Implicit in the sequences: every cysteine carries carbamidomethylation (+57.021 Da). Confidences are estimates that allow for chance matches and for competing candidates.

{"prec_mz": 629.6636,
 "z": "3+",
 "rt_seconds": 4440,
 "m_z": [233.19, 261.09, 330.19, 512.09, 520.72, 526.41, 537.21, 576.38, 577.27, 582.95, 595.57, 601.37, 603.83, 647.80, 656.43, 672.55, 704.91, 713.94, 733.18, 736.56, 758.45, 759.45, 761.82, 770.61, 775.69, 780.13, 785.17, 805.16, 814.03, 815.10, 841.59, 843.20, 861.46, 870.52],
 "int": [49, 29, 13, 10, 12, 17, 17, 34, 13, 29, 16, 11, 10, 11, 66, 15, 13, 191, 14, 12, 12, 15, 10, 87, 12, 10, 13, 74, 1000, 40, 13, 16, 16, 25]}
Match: FLSIDFLNTFLHTYR
Estimated confidence: 99%
PTMs: none | Precursor mass error: -2.0 ppm | Explained intensity: 77% | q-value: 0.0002 | Precursor neutral mass: 1885.969 Da | Residues whose order the peaks leave open: D5-F6, L7-R15
Ion assignments: 233.19 a2, 261.09 b2, 582.95 y9²⁺, 713.94 y11²⁺, 770.61 y12²⁺, 805.16 y13-H2O²⁺, 814.03 y13²⁺, 870.52 y14²⁺

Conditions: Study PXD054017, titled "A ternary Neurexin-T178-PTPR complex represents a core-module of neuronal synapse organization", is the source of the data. The study's record names Mus musculus and Rattus norvegicus. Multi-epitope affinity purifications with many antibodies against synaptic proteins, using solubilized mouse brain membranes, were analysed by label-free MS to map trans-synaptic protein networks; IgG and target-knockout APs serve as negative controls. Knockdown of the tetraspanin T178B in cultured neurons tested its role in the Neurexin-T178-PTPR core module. Recorded for this sample: material: brain membrane fraction; treatment: affinity purification with anti-NRX1A; method: Orbitrap Elite, CID top10. Digestion protease: trypsin. Fragmentation: CID. Fragment tolerance: 0.5 m/z.